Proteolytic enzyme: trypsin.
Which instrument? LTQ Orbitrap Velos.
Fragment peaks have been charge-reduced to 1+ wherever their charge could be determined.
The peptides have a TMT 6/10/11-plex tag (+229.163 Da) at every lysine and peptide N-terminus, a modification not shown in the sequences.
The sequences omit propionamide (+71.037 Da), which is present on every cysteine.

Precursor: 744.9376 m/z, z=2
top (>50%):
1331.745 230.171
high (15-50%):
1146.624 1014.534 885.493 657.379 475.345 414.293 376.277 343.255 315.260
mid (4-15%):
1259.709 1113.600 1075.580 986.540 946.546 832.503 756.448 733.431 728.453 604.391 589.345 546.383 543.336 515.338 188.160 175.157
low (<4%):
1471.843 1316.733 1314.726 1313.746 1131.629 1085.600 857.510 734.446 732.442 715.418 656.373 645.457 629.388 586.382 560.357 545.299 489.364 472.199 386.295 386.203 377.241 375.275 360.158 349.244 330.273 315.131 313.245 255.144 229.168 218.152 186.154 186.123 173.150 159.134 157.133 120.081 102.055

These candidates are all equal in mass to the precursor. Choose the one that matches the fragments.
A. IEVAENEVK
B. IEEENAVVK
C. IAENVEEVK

IAENVEEVK, candidate C. Matched b and y ions by option: 8 for A, 7 for B and 16 for C.

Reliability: almost certain
Ion assignments:
ion	m/z
y(1)	376.277
y(2)	475.345
y(3)	604.391
y(4)	733.431
y(5)	832.503
y(6)	946.546
y(7)	1075.580
y(8)	1146.624
b(1)	343.255
b(2)	414.293
b(3)	543.336
b(4)	657.379
b(5)	756.448
b(6)	885.493
b(7)	1014.534
b(8)	1113.600
y(3)-H2O	586.382
y(4)-H2O	715.418
a(1)	315.260
a(2)	386.295
a(3)	515.338
a(4)	629.388
a(5)	728.453
a(7)	986.540
internal-AEN	315.131
E immonium	102.055
cleaved tag	230.171